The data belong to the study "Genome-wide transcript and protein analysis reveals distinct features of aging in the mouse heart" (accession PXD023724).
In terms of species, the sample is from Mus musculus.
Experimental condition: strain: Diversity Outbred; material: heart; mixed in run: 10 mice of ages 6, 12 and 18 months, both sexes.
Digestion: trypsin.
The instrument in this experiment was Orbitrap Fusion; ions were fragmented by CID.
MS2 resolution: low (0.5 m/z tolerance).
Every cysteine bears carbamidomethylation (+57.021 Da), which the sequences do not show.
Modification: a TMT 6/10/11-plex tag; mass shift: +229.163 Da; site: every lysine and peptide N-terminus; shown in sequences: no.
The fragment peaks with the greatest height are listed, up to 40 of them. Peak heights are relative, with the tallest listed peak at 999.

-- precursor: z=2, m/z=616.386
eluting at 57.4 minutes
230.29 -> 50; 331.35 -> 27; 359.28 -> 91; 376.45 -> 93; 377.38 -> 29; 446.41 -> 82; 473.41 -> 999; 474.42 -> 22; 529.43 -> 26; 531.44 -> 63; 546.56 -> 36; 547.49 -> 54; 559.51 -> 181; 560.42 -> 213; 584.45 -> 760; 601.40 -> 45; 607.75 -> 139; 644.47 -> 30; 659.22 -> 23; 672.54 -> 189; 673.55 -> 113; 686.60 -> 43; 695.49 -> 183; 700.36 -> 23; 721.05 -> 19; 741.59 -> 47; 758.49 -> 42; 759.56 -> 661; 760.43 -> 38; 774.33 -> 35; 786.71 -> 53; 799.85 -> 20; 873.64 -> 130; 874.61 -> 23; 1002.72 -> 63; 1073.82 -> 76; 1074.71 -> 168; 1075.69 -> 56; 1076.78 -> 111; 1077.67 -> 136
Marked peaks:
376.45  y1
473.41  y2
560.42  y3
673.55  y4
786.71  y5
873.64  y6
359.28  b1
446.41  b2
559.51  b3
672.54  b4
759.56  b5
741.59  b5-H2O
331.35  a1
531.44  a3
644.47  a4
607.75  precursor-H2O^2
377.38  y1 iso1
474.42  y2 iso1
760.43  b5 iso1
874.61  y6 iso1
ID: ESLISPK - fairly confident, 95%
Elemental formula: C50[13C]8H100N10[15N]2O16
Calculated mass: 1230.7589 Da
Observed mass: 1230.757 Da